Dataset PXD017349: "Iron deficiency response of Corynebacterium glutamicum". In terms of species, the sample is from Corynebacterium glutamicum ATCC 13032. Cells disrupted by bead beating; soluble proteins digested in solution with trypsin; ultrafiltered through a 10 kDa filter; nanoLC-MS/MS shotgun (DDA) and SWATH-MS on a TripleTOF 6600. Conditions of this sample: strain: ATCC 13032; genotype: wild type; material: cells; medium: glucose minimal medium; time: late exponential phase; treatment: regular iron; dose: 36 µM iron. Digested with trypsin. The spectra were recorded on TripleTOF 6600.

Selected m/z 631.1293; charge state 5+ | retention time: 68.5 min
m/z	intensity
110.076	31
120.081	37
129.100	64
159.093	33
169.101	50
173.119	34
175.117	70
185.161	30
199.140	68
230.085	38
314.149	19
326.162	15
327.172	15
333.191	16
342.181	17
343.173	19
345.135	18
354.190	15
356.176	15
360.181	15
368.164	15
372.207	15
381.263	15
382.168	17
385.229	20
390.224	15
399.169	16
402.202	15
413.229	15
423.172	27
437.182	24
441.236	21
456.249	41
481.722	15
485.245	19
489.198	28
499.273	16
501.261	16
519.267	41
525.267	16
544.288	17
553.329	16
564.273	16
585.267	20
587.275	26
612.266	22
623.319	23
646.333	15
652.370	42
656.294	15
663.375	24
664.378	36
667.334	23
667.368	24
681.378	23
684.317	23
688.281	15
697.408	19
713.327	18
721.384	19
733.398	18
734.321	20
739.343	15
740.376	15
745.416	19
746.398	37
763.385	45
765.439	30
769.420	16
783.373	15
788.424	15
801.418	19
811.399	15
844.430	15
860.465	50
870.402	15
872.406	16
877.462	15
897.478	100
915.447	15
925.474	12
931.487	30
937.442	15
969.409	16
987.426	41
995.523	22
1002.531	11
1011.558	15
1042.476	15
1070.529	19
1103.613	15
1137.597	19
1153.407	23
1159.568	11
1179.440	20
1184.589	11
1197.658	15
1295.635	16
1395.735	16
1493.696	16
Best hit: KANAAPVIVPERSDVSTDTPTAAPPFWGTR [strong, 90%]
PTMs: none; Molecular formula: C140H219N39O44; Monoisotopic mass: 3150.6098 Da; Share of listed intensity explained: 19%; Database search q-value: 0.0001; Source protein: Methionine synthase (Cgl1507, Q8NQD1); Protein's organism: Corynebacterium glutamicum; Residues whose order the peaks leave open: K1-A5, P6-V7, I8-T21, A23-P24, P25-F26, G28-T29
Fragment matches:
- immonium F, 120.081
- immonium W, 159.093
- y1, 175.117
- y3, 333.191
- b5, 456.249
- y4-H2O, 501.261
- y4, 519.267
- b7, 652.370
- y6, 763.385
- b15-H2O++, 765.439
- y8, 931.487
- y9, 1002.531
- b23-H2O++, 1137.597